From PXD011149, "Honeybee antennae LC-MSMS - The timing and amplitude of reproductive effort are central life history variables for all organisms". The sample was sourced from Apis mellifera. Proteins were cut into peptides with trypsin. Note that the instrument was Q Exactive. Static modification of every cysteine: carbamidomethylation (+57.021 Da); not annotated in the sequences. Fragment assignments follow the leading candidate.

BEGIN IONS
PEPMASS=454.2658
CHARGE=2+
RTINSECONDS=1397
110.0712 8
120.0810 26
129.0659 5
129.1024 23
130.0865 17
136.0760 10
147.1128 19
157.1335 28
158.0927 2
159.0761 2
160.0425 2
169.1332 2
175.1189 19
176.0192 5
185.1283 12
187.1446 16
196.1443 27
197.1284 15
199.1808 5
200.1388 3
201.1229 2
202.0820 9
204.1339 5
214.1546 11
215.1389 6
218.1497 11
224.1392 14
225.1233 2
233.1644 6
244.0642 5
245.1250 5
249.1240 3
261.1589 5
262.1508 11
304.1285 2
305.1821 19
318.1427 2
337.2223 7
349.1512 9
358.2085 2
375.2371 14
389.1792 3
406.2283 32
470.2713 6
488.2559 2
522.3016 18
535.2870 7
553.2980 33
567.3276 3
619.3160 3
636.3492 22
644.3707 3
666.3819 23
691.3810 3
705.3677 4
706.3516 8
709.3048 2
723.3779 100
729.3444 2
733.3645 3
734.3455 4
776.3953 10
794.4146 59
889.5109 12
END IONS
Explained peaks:
| m/z | ion |
|---|---|
| 120.0810 | imm. F |
| 129.1024 | y1-H2O |
| 130.0865 | y1-NH3 |
| 147.1128 | y1 |
| 200.1388 | y2-H2O |
| 201.1229 | y2-NH3 |
| 214.1546 | a2 |
| 218.1497 | y2 |
| 224.1392 | b2-H2O |
| 225.1233 | b2-NH3 |
| 305.1821 | y3 |
| 337.2223 | b3-H2O |
| 406.2283 | y4 |
| 535.2870 | y5-H2O |
| 553.2980 | y5 |
| 666.3819 | y6 |
Candidates, best first:
1. QLLFTSAK	99%
Modifications: none; Elemental formula: C42H70N10O12; Calculated monoisotopic mass: 906.5175 Da; Mass error: -0.5 ppm; Explained intensity: 33%; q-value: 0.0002; Organism: Apis mellifera; Precursor neutral mass: 906.517 Da; Residues the ladder does not order: Q1-L2
Probably mixed in: LASNFLSR, charge 2, m/z 454.25; its peaks: y1 175.1189, b2 185.1283, y2 262.1508, y3 375.2371, y4 522.3016, y5 636.3492, y6 723.3779, y7 794.4146